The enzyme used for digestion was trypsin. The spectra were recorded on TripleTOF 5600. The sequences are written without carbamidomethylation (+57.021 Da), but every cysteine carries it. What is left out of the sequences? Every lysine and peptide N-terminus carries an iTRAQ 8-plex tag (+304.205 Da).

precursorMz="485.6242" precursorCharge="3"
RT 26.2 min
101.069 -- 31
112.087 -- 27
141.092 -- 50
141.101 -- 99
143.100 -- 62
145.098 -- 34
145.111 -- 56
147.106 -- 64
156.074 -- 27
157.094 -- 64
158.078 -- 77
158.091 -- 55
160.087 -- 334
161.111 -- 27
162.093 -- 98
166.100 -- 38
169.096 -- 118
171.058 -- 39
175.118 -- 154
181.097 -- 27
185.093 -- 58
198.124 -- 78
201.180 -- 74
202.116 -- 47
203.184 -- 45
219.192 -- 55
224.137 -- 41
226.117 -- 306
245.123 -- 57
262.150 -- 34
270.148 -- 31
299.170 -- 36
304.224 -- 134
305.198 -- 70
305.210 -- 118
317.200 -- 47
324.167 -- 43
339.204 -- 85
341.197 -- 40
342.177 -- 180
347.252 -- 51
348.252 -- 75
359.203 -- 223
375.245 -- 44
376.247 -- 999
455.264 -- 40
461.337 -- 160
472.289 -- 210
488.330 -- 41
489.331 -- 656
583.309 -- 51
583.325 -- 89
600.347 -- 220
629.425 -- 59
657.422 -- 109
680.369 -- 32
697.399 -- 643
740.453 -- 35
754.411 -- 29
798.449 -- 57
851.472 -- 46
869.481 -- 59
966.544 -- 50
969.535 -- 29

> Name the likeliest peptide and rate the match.
ALPATPQLPSR 99%

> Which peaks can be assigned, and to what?
175.118 [y1]; 262.150 [y2]; 359.203 [y3]; 472.289 [y4]; 600.347 [y5]; 697.399 [y6]; 798.449 [y7]; 869.481 [y8]; 966.544 [y9]; 376.247 [b1]; 489.331 [b2]; 657.422 [b4]; 158.091 [y1-17]; 245.123 [y2-17]; 341.197 [y3-18]; 342.177 [y3-17]; 455.264 [y4-17]; 583.325 [y5-17]; 680.369 [y6-17]; 851.472 [y8-18]; 740.453 [b5-18]; 348.252 [a1]; 461.337 [a2]; 629.425 [a4]; 141.101 [int(PA-28)]; 169.096 [int(PA)]; 185.093 [int(PS)]; 198.124 [int(PQ-28)]; 226.117 [int(PQ)]; 339.204 [int(PQL)]; 101.069 [immonium Q]; 112.087 [immonium R-17]; 305.210 [intact tag]